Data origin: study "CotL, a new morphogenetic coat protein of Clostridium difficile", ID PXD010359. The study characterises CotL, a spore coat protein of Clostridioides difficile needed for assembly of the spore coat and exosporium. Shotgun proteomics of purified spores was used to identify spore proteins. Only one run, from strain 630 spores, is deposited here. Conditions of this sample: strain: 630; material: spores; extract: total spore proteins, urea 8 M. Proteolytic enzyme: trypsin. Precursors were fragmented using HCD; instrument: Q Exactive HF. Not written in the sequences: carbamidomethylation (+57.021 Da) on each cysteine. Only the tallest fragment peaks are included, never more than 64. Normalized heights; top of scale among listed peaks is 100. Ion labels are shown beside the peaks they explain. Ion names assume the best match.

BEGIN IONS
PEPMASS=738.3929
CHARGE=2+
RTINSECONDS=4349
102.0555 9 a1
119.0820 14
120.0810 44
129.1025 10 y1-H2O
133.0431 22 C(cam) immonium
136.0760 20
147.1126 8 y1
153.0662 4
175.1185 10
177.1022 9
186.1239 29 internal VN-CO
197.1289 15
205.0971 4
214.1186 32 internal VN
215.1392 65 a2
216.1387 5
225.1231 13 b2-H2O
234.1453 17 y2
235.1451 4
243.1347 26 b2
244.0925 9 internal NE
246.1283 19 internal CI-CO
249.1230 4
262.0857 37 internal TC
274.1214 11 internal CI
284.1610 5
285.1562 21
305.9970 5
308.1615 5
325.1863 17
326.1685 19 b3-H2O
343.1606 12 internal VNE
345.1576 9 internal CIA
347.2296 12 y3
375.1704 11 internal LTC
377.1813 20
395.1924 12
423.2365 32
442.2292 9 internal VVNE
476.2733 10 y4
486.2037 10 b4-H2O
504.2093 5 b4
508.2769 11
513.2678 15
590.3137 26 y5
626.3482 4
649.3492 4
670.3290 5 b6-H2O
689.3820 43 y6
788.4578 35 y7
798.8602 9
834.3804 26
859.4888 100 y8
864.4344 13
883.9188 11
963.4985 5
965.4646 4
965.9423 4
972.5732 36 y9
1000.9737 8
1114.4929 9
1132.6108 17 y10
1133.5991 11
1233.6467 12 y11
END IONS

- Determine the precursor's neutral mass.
  Evaluating 2 × (m/z − 1.00728) gives 1474.771 Da.

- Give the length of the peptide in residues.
  13 residues long.

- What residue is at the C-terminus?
  That is lysine (K).

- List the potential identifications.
  ELTCIAVVNEISK (99%)

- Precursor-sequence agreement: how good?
  The expected m/z is 738.3923, making the error +0.8 ppm.

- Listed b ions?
  b2 and b4.

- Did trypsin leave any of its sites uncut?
  There are none.